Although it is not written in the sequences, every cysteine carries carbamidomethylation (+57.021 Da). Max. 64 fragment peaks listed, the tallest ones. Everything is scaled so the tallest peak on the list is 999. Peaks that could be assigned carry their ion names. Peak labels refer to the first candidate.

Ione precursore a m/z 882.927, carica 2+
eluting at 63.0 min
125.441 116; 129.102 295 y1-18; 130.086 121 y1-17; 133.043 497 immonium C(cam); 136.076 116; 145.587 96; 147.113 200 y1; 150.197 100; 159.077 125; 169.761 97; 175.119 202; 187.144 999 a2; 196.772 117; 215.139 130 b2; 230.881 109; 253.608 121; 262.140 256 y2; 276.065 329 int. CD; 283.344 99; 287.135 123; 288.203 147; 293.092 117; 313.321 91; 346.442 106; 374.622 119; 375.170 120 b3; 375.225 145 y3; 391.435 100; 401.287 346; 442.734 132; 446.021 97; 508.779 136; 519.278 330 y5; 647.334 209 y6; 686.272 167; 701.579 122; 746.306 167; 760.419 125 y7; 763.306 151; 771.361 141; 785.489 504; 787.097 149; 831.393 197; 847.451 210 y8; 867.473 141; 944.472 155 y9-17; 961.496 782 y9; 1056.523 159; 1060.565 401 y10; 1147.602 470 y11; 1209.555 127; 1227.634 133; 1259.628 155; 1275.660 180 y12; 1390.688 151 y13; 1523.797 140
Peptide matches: {"TICDQSVNSLQGSIDK": "99%"}
Formula: C71H121N21O29S | Explained intensity: 54% | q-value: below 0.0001 | Protein match: Complement C3 (LOC127354389, A0A8C4HN87) | Location: 1136-1151 | Protein's organism: Dicentrarchus labrax | Measured neutral mass: 1763.839 Da | Order not shown by the fragments: T1-I2, G12-S13

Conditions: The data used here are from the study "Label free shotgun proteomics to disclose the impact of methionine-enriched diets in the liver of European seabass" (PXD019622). The sample was taken from Dicentrarchus labrax. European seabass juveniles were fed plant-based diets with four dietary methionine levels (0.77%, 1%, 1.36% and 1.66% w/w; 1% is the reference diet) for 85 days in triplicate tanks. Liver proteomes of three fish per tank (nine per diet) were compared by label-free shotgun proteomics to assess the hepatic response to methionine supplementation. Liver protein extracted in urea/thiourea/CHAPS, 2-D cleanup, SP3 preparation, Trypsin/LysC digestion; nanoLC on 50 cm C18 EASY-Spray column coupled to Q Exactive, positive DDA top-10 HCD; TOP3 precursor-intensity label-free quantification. Protease for the digest: trypsin. Instrument: Q Exactive.